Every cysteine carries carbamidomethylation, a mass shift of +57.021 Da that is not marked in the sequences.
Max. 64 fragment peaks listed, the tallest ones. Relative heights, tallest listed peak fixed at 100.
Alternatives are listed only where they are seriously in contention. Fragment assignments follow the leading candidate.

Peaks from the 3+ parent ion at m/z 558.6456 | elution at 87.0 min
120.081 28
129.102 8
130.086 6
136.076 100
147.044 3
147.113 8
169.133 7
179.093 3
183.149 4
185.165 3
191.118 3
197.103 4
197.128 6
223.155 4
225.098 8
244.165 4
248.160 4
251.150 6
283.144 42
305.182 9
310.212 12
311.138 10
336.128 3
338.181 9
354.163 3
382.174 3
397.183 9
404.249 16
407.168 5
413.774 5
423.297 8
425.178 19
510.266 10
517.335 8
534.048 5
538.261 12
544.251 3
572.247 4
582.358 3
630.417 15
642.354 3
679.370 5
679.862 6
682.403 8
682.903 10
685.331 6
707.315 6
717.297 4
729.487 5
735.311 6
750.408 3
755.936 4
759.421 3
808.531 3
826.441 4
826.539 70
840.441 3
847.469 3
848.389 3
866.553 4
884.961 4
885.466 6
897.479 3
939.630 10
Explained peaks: 147.113: y_1 +K, 248.160: y_2 +T, 305.182: y_3 +G, 404.249: y_4 +V, 517.335: y_5 +I, 630.417: y_6 +L, 729.487: y_7 +V, 826.539: y_8 +P, 413.774: y_8(2+), 939.630: y_9 +I, 582.358: y_11(2+) +SH, 682.403: y_13(2+) +AE, 755.936: y_14(2+) +F, 311.138: b_2 +YF, 382.174: b_3 +A, 735.311: b_6 +ESH, 848.389: b_7 +I, 129.102: y_1-H2O, 130.086: y_1-NH3, 808.531: y_8-H2O, 717.297: b_6-H2O, 283.144: a_2, 707.315: a_6, 169.133: internal PV-CO, 197.103: internal SH-CO, 197.128: internal PV, 223.155: internal HI-CO, 225.098: internal SH, 251.150: internal HI, 310.212: internal IPV, 338.181: internal SHI, 423.297: internal IPVL, 425.178: internal AESH, 120.081: imm. F, 136.076: imm. Y, 682.903: y_13(2+)+i
Putative IDs:
1. YFAESHIPVLIVGTK [0.99]
Modifications: none
Formula: C80H124N18O21
Mass error: -2.3 ppm
Intensity explained: 79%
Cleavages seen: 13 of 14
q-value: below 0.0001
Organism: Trichoplusia ni
Measured neutral mass: 1672.915 Da
Residues the ladder does not order: S5-H6

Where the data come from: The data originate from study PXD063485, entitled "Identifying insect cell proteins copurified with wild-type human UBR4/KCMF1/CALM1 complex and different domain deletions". The sample under study is from Trichoplusia ni. Experimental condition: strain: High Five cells; material: purified recombinant human UBR4/KCMF1/CALM1 complex with copurified insect proteins; extract: HisTrap affinity and size-exclusion purification. Protease for the digest: trypsin. Fragment spectra were generated by HCD and measured on Orbitrap Exploris 480.